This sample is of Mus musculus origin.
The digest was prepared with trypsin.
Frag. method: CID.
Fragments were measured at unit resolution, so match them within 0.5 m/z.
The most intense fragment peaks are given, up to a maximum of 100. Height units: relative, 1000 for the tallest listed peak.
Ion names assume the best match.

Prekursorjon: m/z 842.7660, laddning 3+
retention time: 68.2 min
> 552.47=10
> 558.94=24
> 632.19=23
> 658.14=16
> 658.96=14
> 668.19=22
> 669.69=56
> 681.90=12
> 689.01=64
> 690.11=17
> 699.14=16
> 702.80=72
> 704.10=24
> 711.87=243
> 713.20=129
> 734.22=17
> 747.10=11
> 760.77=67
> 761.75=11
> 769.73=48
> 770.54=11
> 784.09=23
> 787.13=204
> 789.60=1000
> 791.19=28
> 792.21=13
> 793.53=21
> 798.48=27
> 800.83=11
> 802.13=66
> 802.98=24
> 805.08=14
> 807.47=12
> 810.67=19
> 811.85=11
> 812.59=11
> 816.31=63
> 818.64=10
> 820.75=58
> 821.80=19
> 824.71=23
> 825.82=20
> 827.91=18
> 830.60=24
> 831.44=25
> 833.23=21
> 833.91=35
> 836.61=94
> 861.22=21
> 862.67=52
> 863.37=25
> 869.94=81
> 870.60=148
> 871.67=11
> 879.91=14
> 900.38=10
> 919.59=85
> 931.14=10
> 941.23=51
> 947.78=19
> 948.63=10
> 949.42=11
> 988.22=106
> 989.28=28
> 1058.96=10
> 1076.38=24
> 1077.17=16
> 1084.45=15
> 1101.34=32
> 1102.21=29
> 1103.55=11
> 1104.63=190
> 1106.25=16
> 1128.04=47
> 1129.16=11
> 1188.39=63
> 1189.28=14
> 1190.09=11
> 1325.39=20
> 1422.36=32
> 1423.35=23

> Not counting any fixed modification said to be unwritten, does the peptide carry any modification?
Yes. What should be reported: a TMT 6/10/11-plex tag on the N-terminus and carbamidomethylation on C18.

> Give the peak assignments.
y5 (632.19), y6 (689.01), y7 (802.13), y9 (988.22), y10 (1101.34), y11 (1188.39), y13 2+ (711.87), y16 2+ (870.60), b3 (558.94), b5 (787.13), b7 (941.23), b10 2+ (669.69), b11 2+ (713.20), b12 2+ (769.73), b14 2+ (862.67), b15 2+ (919.59), b19 2+ (1128.04), b11-H2O 2+ (704.10), b13-H2O 2+ or b13-NH3 2+ (789.60), prec-H2O 3+ (836.61), y6 isotope (690.11), y7 isotope (802.98), y9 isotope (989.28), y11 isotope (1189.28)

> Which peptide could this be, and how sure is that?
[TMT6plex]-EVTVEPGYPHSLGELGSC[Carbamidomethyl]LPR (very strong)